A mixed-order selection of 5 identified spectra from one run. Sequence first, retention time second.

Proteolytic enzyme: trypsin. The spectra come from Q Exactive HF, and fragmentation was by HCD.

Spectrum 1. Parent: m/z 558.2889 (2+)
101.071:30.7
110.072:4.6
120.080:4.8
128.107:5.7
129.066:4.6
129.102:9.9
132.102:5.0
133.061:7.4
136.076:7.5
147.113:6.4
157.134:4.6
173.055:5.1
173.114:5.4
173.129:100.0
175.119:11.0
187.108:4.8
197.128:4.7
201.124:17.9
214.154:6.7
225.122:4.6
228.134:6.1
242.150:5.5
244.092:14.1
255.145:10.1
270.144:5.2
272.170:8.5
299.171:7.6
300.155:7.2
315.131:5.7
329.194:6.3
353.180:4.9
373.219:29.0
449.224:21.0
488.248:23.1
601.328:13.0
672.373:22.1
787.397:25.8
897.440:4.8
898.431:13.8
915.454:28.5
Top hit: SIQDAIDTPR
P(correct): 99%
Assigned peaks:
m/z 101.07: Q immonium
m/z 173.13: a(2)
m/z 175.12: y(1)
m/z 201.12: b(2)
m/z 214.15: int. IQ-28
m/z 242.15: int. IQ
m/z 244.09: int. QD
m/z 255.15: y(2)-17
m/z 272.17: y(2)
m/z 300.16: int. DAI
m/z 315.13: int. QDA
m/z 373.22: y(3)
m/z 449.22: y(8)-18^2
m/z 488.25: y(4)
m/z 601.33: y(5)
m/z 672.37: y(6)
m/z 787.40: y(7)
m/z 897.44: y(8)-18
m/z 898.43: y(8)-17
m/z 915.45: y(8)
RT (min): 26.0

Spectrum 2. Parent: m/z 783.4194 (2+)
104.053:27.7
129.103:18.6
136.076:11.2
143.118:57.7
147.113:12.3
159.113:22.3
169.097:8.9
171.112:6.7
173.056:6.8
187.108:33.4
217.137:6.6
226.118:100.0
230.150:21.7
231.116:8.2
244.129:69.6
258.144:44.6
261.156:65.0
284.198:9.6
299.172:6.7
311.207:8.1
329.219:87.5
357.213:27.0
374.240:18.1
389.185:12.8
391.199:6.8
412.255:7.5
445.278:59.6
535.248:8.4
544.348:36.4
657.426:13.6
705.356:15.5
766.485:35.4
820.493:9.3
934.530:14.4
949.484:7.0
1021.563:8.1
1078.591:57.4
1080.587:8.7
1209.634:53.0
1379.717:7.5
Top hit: VSGIMGSNYIVAINK
P(correct): 99%
Assigned peaks:
m/z 104.05: M immonium
m/z 129.10: y(1)-18
m/z 136.08: Y immonium
m/z 143.12: int. GI-28
m/z 147.11: y(1)
m/z 159.11: a(2)
m/z 169.10: b(2)-18
m/z 171.11: int. GI
m/z 187.11: b(2)
m/z 226.12: b(3)-18
m/z 244.13: b(3)
m/z 258.14: int. SGI
m/z 261.16: y(2)
m/z 284.20: int. IVA
m/z 299.17: int. AIN
m/z 329.22: a(4)
m/z 357.21: b(4)
m/z 374.24: y(3)
m/z 389.19: int. SGIM
m/z 391.20: int. NYI
m/z 445.28: y(4)
m/z 544.35: y(5)
m/z 657.43: y(6)
m/z 820.49: y(7)
m/z 934.53: y(8)
m/z 1021.56: y(9)
m/z 1078.59: y(10)
m/z 1209.63: y(11)
RT (min): 44.4

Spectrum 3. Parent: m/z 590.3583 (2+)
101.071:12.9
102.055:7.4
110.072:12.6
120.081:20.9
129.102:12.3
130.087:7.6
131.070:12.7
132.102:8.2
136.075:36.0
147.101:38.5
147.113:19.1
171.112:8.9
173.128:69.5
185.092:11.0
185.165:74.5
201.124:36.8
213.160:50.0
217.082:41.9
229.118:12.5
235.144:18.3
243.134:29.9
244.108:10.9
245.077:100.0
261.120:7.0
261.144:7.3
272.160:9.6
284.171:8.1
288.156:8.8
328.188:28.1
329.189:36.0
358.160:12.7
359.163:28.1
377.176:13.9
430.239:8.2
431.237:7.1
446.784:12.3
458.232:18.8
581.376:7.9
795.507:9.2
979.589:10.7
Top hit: SISPTILIAHK
P(correct): 99%
Assigned peaks:
m/z 110.07: H immonium
m/z 129.10: y(1)-18
m/z 130.09: y(1)-17
m/z 147.11: y(1)
m/z 173.13: a(2)
m/z 201.12: b(2)
m/z 284.17: y(2)
m/z 288.16: b(3)
m/z 446.78: y(8)^2
m/z 581.38: y(5)
m/z 795.51: y(7)
m/z 979.59: y(9)
RT (min): 33.8

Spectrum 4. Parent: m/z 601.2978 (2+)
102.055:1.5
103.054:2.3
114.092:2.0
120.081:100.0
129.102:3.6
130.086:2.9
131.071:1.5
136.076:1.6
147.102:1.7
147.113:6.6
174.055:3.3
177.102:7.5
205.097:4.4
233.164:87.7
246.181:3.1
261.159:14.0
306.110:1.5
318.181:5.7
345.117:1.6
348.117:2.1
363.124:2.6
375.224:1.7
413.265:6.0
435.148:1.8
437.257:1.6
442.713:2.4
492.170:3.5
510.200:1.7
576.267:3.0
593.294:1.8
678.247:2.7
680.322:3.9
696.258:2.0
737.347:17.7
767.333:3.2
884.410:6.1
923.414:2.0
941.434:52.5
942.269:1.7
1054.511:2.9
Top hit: FIGFGSW[+31.9898]EVK
P(correct): 90%
Assigned peaks:
m/z 102.06: E immonium
m/z 120.08: F immonium
m/z 129.10: y(1)-18
m/z 130.09: y(1)-17
m/z 147.11: y(1)
m/z 177.10: int. GF-28
m/z 205.10: int. GF
m/z 233.16: a(2)
m/z 246.18: y(2)
m/z 261.16: b(2)
m/z 306.11: int. SW[+31.9898]
m/z 318.18: b(3)
m/z 348.12: int. W[+31.9898]E
m/z 375.22: y(3)
m/z 435.15: int. SW[+31.9898]E
m/z 442.71: y(7)^2
m/z 492.17: int. GSW[+31.9898]E
m/z 510.20: int. FGSW[+31.9898]
m/z 576.27: y(4)-17
m/z 593.29: y(4)
m/z 680.32: y(5)
m/z 737.35: y(6)
m/z 884.41: y(7)
m/z 923.41: y(8)-18
m/z 941.43: y(8)
m/z 1054.51: y(9)
RT (min): 48.2

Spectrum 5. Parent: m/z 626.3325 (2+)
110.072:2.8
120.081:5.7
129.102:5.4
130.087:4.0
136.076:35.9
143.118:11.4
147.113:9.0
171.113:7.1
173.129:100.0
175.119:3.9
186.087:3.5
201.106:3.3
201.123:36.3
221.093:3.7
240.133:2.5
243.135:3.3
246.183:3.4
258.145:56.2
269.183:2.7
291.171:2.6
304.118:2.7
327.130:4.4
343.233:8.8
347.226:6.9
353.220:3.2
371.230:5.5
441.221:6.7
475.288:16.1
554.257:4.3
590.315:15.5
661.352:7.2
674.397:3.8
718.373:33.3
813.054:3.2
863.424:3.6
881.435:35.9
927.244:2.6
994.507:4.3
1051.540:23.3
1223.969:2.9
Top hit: SIGLYGAN[+0.9840]GATVK
P(correct): 99%
Assigned peaks:
m/z 129.10: y(1)-18
m/z 130.09: y(1)-17
m/z 136.08: Y immonium
m/z 143.12: int. IG-28
m/z 147.11: y(1)
m/z 171.11: int. IG
m/z 173.13: a(2)
m/z 201.12: b(2)
m/z 221.09: int. YG
m/z 240.13: b(3)-18
m/z 246.18: y(2)
m/z 258.15: b(3)
m/z 343.23: a(4)
m/z 347.23: y(3)
m/z 353.22: b(4)-18
m/z 371.23: b(4)
m/z 441.22: y(9)^2
m/z 475.29: y(5)
m/z 590.32: y(6)
m/z 661.35: y(7)
m/z 718.37: y(8)
m/z 863.42: y(9)-18
m/z 881.44: y(9)
m/z 1051.54: y(11)
RT (min): 30.9